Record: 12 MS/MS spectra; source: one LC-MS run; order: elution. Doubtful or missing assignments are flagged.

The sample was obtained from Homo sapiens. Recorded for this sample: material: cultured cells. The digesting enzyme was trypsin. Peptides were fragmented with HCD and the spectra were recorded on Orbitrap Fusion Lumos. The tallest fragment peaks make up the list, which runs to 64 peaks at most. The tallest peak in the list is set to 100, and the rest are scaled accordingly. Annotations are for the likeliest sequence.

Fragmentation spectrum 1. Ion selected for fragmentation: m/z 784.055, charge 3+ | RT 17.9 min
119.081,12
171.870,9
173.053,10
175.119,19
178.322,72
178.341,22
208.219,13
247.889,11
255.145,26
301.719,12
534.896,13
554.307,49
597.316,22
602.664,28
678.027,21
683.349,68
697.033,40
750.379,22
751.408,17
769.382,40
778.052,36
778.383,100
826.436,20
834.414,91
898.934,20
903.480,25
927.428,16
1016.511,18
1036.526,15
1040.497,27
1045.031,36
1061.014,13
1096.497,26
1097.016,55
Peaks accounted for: 175.119 [y1 +R] | 554.307 [y5] | 683.349 [y6 +E] | 903.480 [y15^2] | 1016.511 [y17^2 +PE] | 1045.031 [y18^2 +G] | 697.033 [y18^3] | 834.414 [b14^2] | 898.934 [b15^2 +E] | 927.428 [b16^2 +G] | 255.145 [y2-17] | 1036.526 [y9-17] | 826.436 [y14-17^2] | 778.052 [precursor-18^3] | 778.383 [precursor-17^3]
Interpretation: TC[Carbamidomethyl]GPEHSK[TMT6plex]GGGRVDEGPQPR (very likely)
Share of listed intensity explained: 57%; Bond coverage: 7 of 19; Organism: Homo sapiens; Measured neutral mass: 2349.143 Da; Order not fixed by the main ion series: T1-C2, P4-E5, H6-D14, P17-P19

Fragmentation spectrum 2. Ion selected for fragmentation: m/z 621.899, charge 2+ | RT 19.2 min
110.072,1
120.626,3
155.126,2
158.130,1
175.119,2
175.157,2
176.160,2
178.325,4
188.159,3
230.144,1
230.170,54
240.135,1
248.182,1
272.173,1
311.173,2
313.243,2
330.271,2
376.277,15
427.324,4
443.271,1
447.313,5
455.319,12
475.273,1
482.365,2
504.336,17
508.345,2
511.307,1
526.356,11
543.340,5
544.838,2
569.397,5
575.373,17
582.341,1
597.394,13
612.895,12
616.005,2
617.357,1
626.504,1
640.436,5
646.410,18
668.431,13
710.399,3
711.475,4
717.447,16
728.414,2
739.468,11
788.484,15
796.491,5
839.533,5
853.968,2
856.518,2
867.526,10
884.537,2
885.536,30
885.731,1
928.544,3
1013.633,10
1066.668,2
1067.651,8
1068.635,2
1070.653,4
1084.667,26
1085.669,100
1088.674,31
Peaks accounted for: 376.277 [y1 +K[TMT6plex]] | 447.313 [y2 +A] | 504.336 [y3 +G] | 575.373 [y4 +A] | 646.410 [y5 +A] | 717.447 [y6 +A] | 788.484 [y7 +A] | 885.536 [y8 +P] | 443.271 [y8^2] | 455.319 [b2 +K[TMT6plex]P] | 526.356 [b3 +A] | 597.394 [b4 +A] | 668.431 [b5 +A] | 739.468 [b6 +A] | 796.491 [b7 +G] | 867.526 [b8 +A] | 508.345 [b3-18] | 330.271 [a1] | 427.324 [a2] | 569.397 [a4] | 640.436 [a5] | 711.475 [a6] | 839.533 [a8] | 612.895 [precursor-18^2] | 240.135 [PAA internal] | 311.173 [PAAA internal] | 230.170 [tag ion]
Interpretation: K[TMT6plex]PAAAAGAK[TMT6plex] (near certain)
Share of listed intensity explained: 56%; Bond coverage: 8 of 8; Organism: Homo sapiens; Measured neutral mass: 1241.783 Da; Order not fixed by the main ion series: none

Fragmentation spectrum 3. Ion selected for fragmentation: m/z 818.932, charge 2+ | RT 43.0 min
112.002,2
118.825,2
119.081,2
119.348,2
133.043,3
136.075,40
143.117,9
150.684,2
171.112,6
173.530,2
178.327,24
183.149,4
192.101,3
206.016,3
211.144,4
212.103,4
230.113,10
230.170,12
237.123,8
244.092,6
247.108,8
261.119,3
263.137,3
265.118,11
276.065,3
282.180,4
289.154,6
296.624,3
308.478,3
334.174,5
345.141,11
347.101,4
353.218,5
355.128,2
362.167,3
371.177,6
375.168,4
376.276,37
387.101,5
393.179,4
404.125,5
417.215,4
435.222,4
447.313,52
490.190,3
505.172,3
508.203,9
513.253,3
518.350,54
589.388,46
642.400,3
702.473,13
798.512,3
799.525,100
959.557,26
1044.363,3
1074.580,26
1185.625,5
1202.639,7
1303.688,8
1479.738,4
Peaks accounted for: 376.276 [y1 +K[TMT6plex]] | 447.313 [y2 +A] | 518.350 [y3 +A] | 589.388 [y4 +A] | 702.473 [y5 +L] | 799.525 [y6 +P] | 959.557 [y7 +C[Carbamidomethyl]] | 1074.580 [y8 +D] | 1202.639 [y9 +Q] | 1303.688 [y10 +T] | 171.112 [b2 +AV] | 334.174 [b3 +Y] | 435.222 [b4 +T] | 1185.625 [y9-17] | 417.215 [b4-18] | 143.117 [a2] | 183.149 [PL-28 internal] | 211.144 [PL internal] | 212.103 [TQ-18 internal] | 230.113 [TQ internal] | 237.123 [YT-28 internal] | 244.092 [QD internal] | 247.108 [YT-18 internal] | 263.137 [VY internal] | 265.118 [YT internal] | 276.065 [DC[Carbamidomethyl] internal] | 282.180 [PLA internal] | 345.141 [TQD internal] | 353.218 [PLAA internal] | 371.177 [C[Carbamidomethyl]PL internal] | 375.168 [YTQ-18 internal] | 393.179 [YTQ internal] | 404.125 [QDC[Carbamidomethyl] internal] | 505.172 [TQDC[Carbamidomethyl] internal] | 508.203 [YTQD internal] | 133.043 [Imm-C(cam)] | 136.075 [Imm-Y] | 230.170 [tag ion]
Interpretation: AVYTQDC[Carbamidomethyl]PLAAAK[TMT6plex] (near certain)
Share of listed intensity explained: 86%; Bond coverage: 11 of 12; Organism: Homo sapiens; Measured neutral mass: 1635.849 Da; Order not fixed by the main ion series: A1-V2

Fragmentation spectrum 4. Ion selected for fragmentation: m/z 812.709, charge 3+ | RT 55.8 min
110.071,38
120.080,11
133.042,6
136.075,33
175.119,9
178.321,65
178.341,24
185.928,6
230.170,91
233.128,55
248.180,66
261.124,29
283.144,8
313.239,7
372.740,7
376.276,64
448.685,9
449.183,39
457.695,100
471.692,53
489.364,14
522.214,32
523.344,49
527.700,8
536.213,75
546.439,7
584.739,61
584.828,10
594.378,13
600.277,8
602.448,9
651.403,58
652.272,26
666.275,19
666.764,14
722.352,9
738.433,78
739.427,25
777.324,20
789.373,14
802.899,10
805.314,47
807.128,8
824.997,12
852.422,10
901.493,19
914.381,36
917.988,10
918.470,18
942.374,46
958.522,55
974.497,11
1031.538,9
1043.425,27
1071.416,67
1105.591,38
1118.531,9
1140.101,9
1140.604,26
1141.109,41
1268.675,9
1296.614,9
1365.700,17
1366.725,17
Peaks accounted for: 376.276 [y1 +K[TMT6plex]] | 523.344 [y2 +F] | 594.378 [y3 +A] | 651.403 [y4 +G] | 738.433 [y5 +S] | 901.493 [y6 +Y] | 958.522 [y7 +G] | 1105.591 [y8 +F] | 1365.700 [y10 +PY] | 805.314 [b5] | 942.374 [b6 +H] | 471.692 [b6^2] | 1071.416 [b7 +E] | 536.213 [b7^2] | 584.739 [b8^2 +P] | 666.275 [b9^2 +Y] | 527.700 [b7-17^2] | 777.324 [a5] | 914.381 [a6] | 1043.425 [a7] | 233.128 [PY-28 internal] | 261.124 [PY internal] | 110.071 [Imm-H] | 120.080 [Imm-F] | 133.042 [Imm-C(cam)] | 136.075 [Imm-Y] | 230.170 [tag ion]
Interpretation: [TMT6plex]-C[Carbamidomethyl]AC[Carbamidomethyl]SN[Ammonia-loss]HEPYFGYSGAFK[TMT6plex] (likely)
Measured neutral mass: 2435.105 Da

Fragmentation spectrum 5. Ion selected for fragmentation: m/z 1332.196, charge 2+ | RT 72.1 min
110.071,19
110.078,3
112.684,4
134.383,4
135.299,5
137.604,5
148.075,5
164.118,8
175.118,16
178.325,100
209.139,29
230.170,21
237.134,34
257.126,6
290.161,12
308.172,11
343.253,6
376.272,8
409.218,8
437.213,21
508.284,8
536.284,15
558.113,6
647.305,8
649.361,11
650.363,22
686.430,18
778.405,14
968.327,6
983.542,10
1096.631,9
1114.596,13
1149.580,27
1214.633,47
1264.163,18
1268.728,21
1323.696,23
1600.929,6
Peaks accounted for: 175.118 [y1 +R] | 650.363 [y5] | 1149.580 [y9] | 237.134 [b2 +HV] | 308.172 [b3 +A] | 437.213 [b4 +E] | 536.284 [b5 +V] | 649.361 [b6 +L] | 778.405 [b7 +E] | 290.161 [b3-18] | 209.139 [a2] | 409.218 [a4] | 508.284 [a5] | 1323.696 [precursor-17^2] | 110.071 [Imm-H] | 230.170 [tag ion]
Interpretation: HVAEVLEYTK[TMT6plex]DEQLESLFQR (very likely)
Share of listed intensity explained: 48%; Bond coverage: 9 of 19; Organism: Homo sapiens; Measured neutral mass: 2662.377 Da; Order not fixed by the main ion series: H1-V2, Y8-D11, E12-E15, S16-Q19

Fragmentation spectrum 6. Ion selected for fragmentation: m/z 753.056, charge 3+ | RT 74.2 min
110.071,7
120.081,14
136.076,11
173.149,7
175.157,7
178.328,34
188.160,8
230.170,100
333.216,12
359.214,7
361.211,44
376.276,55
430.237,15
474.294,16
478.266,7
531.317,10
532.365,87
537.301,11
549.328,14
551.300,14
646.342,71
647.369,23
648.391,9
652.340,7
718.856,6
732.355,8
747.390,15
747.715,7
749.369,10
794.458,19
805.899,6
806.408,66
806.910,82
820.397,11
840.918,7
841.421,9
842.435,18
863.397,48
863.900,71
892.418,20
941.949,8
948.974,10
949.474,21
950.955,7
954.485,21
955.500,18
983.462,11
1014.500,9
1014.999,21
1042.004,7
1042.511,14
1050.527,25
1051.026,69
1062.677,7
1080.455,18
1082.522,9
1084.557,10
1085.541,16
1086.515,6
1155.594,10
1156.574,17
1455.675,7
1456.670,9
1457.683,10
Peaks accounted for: 376.276 [y1 +K[TMT6plex]] | 532.365 [y3 +GV] | 794.458 [y5 +FD] | 954.485 [y6 +C[Carbamidomethyl]] | 1085.541 [y7 +M] | 1156.574 [y8 +A] | 806.408 [y12^2] | 948.974 [y15^2 +LGN[Deamidated]] | 361.211 [b1 +[TMT6plex]-M] | 474.294 [b2 +L] | 531.317 [b3 +G] | 646.342 [b4 +N[Deamidated]] | 430.237 [b6^2 +GR] | 551.300 [b8^2 +LE] | 652.340 [b10^2 +AM] | 732.355 [b11^2 +C[Carbamidomethyl]] | 805.899 [b12^2 +F] | 863.397 [b13^2 +D] | 842.435 [b6-17] | 478.266 [b7-17^2] | 1084.557 [b8-17] | 1155.594 [b9-17] | 333.216 [a1] | 747.390 [precursor-17^3] | 120.081 [Imm-F] | 230.170 [tag ion] | 806.910 [y12^2+i] | 863.900 [b13^2+i] | 949.474 [y15^2+i]
Interpretation: [TMT6plex]-MLGN[Deamidated]GRLEAMC[Carbamidomethyl]FDGVK[TMT6plex] (very likely)
Share of listed intensity explained: 66%; Bond coverage: 12 of 15; Organism: Homo sapiens; Measured neutral mass: 2256.146 Da; Order not fixed by the main ion series: G5-R6, L7-E8, G14-V15

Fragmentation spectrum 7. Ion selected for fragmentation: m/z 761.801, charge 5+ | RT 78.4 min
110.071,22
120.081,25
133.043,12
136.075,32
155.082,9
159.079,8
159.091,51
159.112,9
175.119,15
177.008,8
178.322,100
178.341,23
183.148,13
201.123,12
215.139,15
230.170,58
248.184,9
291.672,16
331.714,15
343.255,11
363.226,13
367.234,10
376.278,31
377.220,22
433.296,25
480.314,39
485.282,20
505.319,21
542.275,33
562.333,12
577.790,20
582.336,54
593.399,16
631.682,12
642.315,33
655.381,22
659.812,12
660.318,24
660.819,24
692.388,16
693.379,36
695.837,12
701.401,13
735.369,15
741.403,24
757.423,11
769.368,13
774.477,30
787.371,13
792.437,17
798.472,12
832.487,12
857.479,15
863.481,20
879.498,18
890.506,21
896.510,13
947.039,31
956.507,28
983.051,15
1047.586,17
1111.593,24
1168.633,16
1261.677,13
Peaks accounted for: 175.119 [y1 +R] | 774.477 [y9^2] | 896.510 [y11^2 +ED] | 947.039 [y12^2 +T] | 631.682 [y12^3] | 655.381 [y13^3 +A] | 1111.593 [y15^2 +EE] | 741.403 [y15^3] | 343.255 [b1 +[TMT6plex]-L] | 480.314 [b2 +H] | 593.399 [b3 +I] | 377.220 [b4^2 +C[Carbamidomethyl]] | 542.275 [b8^2] | 577.790 [b9^2 +A] | 642.315 [b10^2 +E] | 735.369 [b11^2 +W] | 110.071 [Imm-H] | 133.043 [Imm-C(cam)] | 159.091 [Imm-W] | 230.170 [tag ion]
Interpretation: [TMT6plex]-LHIC[Carbamidomethyl]ASDGAEWLEEATEDTSVEK[TMT6plex]LK[TMT6plex]ER picked at isotope +1 (near certain)
Share of listed intensity explained: 37%; Bond coverage: 14 of 26; Organism: Homo sapiens; Measured neutral mass: 3803.969 Da (M+1 peak); Order not fixed by the main ion series: A5-G8, E17-D18, T19-E26

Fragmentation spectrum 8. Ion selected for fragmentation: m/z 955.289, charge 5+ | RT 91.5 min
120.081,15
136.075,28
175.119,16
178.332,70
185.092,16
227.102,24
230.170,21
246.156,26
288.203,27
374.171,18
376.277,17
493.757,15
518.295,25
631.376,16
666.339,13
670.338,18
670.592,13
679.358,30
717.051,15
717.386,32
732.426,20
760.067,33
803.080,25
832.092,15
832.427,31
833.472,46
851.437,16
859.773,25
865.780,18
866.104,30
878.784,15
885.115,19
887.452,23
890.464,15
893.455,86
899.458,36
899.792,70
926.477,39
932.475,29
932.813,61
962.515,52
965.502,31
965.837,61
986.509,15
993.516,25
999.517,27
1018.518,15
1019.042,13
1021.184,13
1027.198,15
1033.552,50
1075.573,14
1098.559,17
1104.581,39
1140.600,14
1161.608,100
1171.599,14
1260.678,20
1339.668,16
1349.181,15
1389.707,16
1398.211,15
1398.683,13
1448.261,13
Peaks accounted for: 175.119 [y1 +R] | 288.203 [y2 +L] | 518.295 [y4 +TE] | 631.376 [y5 +L] | 732.426 [y6 +T] | 833.472 [y7 +T] | 962.515 [y8 +E] | 1033.552 [y9 +A] | 1104.581 [y10 +A] | 1161.608 [y11 +G] | 1260.678 [y12 +V] | 1389.707 [y13 +E] | 986.509 [b6] | 493.757 [b6^2] | 890.464 [b10^2] | 1019.042 [b12^2 +Q[Deamidated]Q] | 1075.573 [b13^2 +I] | 717.386 [b13^3] | 832.427 [b16^3 +EES] | 866.104 [b17^3 +T] | 1349.181 [b18^2 +T] | 899.792 [b18^3] | 1398.683 [b19^2 +V] | 932.813 [b19^3] | 1448.261 [b20^2 +V] | 965.837 [b20^3] | 999.517 [b21^3 +T] | 1171.599 [b26^3] | 136.075 [Imm-Y] | 230.170 [tag ion]
Interpretation: [TMT6plex]-NREELDK[TMT6plex]YWSQ[Deamidated]QIEESTTVVTTQSAEVGAAETTLTELR (toss-up) or [TMT6plex]-NREELDK[TMT6plex]YWSQQ[Deamidated]IEESTTVVTTQSAEVGAAETTLTELR (toss-up)
Same sequence; the site is what is uncertain.
Organism: Homo sapiens; Measured neutral mass: 4771.409 Da

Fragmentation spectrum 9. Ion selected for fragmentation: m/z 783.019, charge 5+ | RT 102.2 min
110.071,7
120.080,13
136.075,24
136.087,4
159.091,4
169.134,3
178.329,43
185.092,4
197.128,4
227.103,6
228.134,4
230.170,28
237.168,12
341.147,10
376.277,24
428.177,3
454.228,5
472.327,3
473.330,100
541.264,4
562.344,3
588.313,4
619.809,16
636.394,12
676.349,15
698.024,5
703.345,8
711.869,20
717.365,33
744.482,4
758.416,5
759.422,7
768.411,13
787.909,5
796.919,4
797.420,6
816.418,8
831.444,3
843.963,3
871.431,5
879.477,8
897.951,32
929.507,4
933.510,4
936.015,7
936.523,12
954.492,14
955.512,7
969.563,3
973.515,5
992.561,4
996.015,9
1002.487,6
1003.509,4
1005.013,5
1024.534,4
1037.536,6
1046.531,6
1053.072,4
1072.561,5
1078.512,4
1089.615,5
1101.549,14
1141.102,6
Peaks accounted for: 376.277 [y1 +K[TMT6plex]] | 473.330 [y2 +P] | 237.168 [y2^2] | 636.394 [y3 +Y] | 992.561 [y6 +ENL] | 1089.615 [y7 +P] | 717.365 [b5] | 871.431 [b7 +PG] | 1002.487 [b8 +M] | 1101.549 [b9 +V] | 619.809 [b10^2 +H] | 676.349 [b11^2 +L] | 711.869 [b12^2 +A] | 768.411 [b13^2 +L] | 796.919 [b14^2 +G] | 897.951 [b16^2 +SD] | 954.492 [b17^2 +L] | 1005.013 [b18^2 +T] | 787.909 [b14-18^2] | 996.015 [b18-18^2] | 1046.531 [b19-18^2] | 185.092 [SP internal] | 227.103 [PE internal] | 228.134 [LN internal] | 341.147 [PEN internal] | 428.177 [NSPE internal] | 454.228 [PENL internal] | 110.071 [Imm-H] | 136.075 [Imm-Y] | 230.170 [tag ion] | 797.420 [b14^2+i]
Interpretation: [TMT6plex]-AAETDPGMVHLALGSDLTTLGLNLNSPENLYPK[TMT6plex] picked at isotope +1 (near certain)
Share of listed intensity explained: 68%; Bond coverage: 17 of 32; Organism: Homo sapiens; Measured neutral mass: 3910.059 Da (M+1 peak); Order not fixed by the main ion series: A1-D5, P6-G7, S15-D16, T19-S26, E28-L30

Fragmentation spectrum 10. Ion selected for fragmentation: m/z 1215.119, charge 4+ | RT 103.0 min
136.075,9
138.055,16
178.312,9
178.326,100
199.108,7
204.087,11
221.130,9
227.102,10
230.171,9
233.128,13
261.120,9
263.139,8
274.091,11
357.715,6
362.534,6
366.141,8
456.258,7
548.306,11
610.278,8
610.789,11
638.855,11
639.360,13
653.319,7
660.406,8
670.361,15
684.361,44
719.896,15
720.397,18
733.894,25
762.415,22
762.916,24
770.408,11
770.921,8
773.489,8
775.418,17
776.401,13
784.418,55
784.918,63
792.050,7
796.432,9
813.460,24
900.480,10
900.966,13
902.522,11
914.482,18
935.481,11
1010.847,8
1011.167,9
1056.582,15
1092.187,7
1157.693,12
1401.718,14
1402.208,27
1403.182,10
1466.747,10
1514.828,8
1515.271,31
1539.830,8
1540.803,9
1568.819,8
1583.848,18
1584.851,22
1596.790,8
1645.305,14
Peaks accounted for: 660.406 [y6] | 773.489 [y7 +L] | 902.522 [y8 +E] | 1157.693 [y11 +AAL] | 1583.848 [y15] | 1401.718 [y23^2] | 813.460 [b5] | 684.361 [b10^2] | 733.894 [b11^2 +V] | 784.418 [b12^2 +T] | 914.482 [b14^2 +PY] | 796.432 [b5-17] | 775.418 [b12-18^2] | 136.075 [Imm-Y] | 230.171 [tag ion] | 784.918 [b12^2+i] | 1584.851 [y15+i]
Interpretation: [TMT6plex]-RMPQAPPSLC[Carbamidomethyl]VTPYPEPSEC[Carbamidomethyl]SWK[TMT6plex]DPEAEAALELALSITR picked at isotope +2 (very likely)
Share of listed intensity explained: 37%; Bond coverage: 11 of 38; Organism: Homo sapiens; Measured neutral mass: 4856.447 Da (M+2 peak); Order not fixed by the main ion series: R1-A5, P6-C10, P13-Y14, P15-E16, P17-D24, P25-E28, A29-L31, A34-R39

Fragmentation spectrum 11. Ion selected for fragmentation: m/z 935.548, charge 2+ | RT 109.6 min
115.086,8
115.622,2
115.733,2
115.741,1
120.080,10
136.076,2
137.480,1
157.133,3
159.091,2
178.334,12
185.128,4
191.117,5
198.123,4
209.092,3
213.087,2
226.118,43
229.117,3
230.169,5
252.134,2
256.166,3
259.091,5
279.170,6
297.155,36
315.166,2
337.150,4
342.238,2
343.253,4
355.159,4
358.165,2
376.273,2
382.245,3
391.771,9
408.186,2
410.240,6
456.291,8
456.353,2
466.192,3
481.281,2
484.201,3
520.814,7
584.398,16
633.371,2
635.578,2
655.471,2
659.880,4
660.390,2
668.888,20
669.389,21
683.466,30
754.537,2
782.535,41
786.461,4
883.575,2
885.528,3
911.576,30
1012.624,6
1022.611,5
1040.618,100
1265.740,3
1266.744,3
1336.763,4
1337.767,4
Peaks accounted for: 279.170 [y2 +FL] | 343.253 [b1 +[TMT6plex]-L] | 584.398 [b3 +LQ] | 683.466 [b4 +V] | 782.535 [b5 +V] | 911.576 [b6 +E] | 1040.618 [b7 +E] | 1265.740 [b9 +PQ] | 1336.763 [b10 +A] | 1022.611 [b7-18] | 655.471 [a4] | 754.537 [a5] | 1012.624 [a7] | 157.133 [AL-28 internal] | 185.128 [AL internal] | 198.123 [PQ-28 internal] | 226.118 [PQ internal] | 229.117 [VE internal] | 256.166 [ALA internal] | 259.091 [EE internal] | 297.155 [PQA internal] | 337.150 [EPQ-18 internal] | 355.159 [EPQ internal] | 410.240 [PQAL internal] | 484.201 [EEPQ internal] | 120.080 [Imm-F] | 230.169 [tag ion] | 1266.744 [b9+i] | 1337.767 [b10+i]
Interpretation: [TMT6plex]-LLQVVEEPQALAAFL (near certain)
Share of listed intensity explained: 72%; Bond coverage: 9 of 14; Organism: Homo sapiens; Measured neutral mass: 1869.081 Da; Specificity: one end was not made by the enzyme; Order not fixed by the main ion series: L2-Q3, P8-Q9, L11-A13, F14-L15

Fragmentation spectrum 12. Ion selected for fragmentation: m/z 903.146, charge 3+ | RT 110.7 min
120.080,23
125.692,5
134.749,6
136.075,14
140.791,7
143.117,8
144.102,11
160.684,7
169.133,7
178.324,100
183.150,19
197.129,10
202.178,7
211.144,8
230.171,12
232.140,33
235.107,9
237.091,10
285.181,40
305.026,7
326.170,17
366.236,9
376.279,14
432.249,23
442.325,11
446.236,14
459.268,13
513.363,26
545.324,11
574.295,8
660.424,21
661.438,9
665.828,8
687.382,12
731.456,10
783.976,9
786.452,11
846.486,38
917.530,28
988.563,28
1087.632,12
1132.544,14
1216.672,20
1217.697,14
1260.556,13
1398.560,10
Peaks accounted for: 237.091 [y2 +SM] | 442.325 [b2 +[TMT6plex]-IV] | 513.363 [b3 +A] | 660.424 [b4 +F] | 731.456 [b5 +A] | 846.486 [b6 +D] | 917.530 [b7 +A] | 988.563 [b8 +A] | 1087.632 [b9 +V] | 1216.672 [b10 +E] | 326.170 [VEP internal] | 120.080 [Imm-F] | 136.075 [Imm-Y] | 230.171 [tag ion]
Interpretation: [TMT6plex]-IVAFADAAVEPIDFPIAPVYAASM (very likely)
Share of listed intensity explained: 36%; Bond coverage: 10 of 23; Organism: Homo sapiens; Measured neutral mass: 2706.416 Da; Specificity: one end was not made by the enzyme; Order not fixed by the main ion series: I1-V2, P11-A22, S23-M24